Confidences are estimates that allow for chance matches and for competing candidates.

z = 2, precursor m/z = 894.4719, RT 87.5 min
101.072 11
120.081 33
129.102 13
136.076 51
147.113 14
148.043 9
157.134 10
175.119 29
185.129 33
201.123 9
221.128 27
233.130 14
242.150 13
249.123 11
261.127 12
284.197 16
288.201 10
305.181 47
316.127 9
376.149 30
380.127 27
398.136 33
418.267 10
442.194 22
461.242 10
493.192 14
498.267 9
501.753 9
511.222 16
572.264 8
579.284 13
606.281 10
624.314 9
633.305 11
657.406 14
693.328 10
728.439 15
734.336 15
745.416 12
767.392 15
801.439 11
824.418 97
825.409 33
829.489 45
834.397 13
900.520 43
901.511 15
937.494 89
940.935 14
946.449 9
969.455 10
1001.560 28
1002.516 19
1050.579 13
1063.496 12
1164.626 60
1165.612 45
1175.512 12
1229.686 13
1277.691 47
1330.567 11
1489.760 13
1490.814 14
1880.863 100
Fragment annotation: 147.11 y1 +K; 305.18 y3 +SA; 418.27 y4 +I; 767.39 y7 +GYE; 824.42 y8 +G; 937.49 y9 +L; 1050.58 y10 +L; 1164.63 y11 +N; 1277.69 y12 +L; 398.14 b3 +YSM(ox); 511.22 b4 +L; 624.31 b5 +L; 129.10 y1-H2O; 201.12 y2-NH3; 380.13 b3-H2O; 834.40 b7-NH3; 900.52 b8-CH4SO; 284.20 int. LLG; 461.24 int. SM(ox)LL; 136.08 imm(Y)
Likeliest peptide: YSM(ox)LLNLLGGYEISAK
Posterior probability: 0.90
Mods: oxidation on M3
Formula: C81H130N18O25S
Precursor mass error: +6.6 ppm
Bonds covered: 10 of 15
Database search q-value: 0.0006
Observed mass: 1786.929 Da

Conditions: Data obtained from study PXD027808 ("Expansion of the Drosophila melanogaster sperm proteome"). Sample: Drosophila melanogaster. Sample conditions: strain: w1118; material: sperm from seminal vesicles; time: 7 days old; medium: cornmeal medium. Cleavage enzyme: trypsin. Recorded on Q Exactive.